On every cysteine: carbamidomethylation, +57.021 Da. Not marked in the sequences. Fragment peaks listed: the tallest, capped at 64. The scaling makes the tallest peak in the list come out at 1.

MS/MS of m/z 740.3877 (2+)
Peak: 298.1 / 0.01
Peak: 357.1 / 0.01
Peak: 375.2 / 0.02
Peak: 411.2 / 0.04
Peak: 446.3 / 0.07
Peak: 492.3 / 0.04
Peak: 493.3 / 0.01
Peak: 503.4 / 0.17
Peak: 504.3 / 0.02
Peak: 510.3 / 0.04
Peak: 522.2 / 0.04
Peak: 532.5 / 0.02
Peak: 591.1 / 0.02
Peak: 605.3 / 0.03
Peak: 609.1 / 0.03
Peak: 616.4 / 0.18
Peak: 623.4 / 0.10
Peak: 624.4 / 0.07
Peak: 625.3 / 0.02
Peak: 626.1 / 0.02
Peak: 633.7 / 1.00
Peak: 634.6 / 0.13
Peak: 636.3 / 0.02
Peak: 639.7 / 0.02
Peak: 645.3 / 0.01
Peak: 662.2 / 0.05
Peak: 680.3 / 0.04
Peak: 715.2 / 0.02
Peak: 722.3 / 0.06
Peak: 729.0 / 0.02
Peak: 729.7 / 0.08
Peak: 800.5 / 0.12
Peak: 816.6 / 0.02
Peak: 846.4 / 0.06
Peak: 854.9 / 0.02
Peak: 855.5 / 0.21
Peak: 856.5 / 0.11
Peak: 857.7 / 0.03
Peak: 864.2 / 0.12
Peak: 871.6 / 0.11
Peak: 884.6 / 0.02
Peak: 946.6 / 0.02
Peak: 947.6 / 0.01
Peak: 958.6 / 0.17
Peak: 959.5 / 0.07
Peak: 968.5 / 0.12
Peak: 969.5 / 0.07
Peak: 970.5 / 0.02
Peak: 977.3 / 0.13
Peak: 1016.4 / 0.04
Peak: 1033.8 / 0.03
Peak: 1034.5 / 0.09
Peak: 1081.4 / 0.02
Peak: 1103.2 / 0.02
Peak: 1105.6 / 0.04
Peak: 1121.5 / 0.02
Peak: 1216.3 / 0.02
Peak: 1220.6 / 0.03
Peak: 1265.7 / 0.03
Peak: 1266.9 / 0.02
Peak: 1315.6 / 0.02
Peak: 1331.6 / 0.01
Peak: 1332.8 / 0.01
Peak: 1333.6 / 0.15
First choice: DGSDFSAAIIGSLVK
Certainty: very strong
Next best: n/a
Modified residues: none; Chemical formula: C65H106N16O23; Calculated mass: 1478.7617 Da; Matched intensity: 37%; Backbone bonds with an ion: 10 of 14
Identified fragments: 616.4: y6, 958.6: y10, 503.4: y5, 1333.6: b14, 864.2: b9, 800.5: y8, 871.6: y9, 1034.5: b11, 446.3: y4, 846.4: b9-H2O, 662.2: b7-H2O, 522.2: b5, 1105.6: y11, 680.3: b7, 1016.4: b11-H2O, 1220.6: y12, 609.1: b6, 504.3: y5 isotope, 591.1: b6-H2O, 1121.5: b12, 357.1: b4-H2O

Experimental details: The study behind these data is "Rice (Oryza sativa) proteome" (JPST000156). The sample material stems from Oryza sativa. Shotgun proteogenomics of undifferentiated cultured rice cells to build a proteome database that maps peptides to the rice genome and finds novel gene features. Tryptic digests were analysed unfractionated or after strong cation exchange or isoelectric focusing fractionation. Experimental condition: material: undifferentiated cultured cells; extract: tryptic digest. Digest: trypsin. Mass spectrometer: LTQ Orbitrap. Fragment tolerance: 0.5 m/z.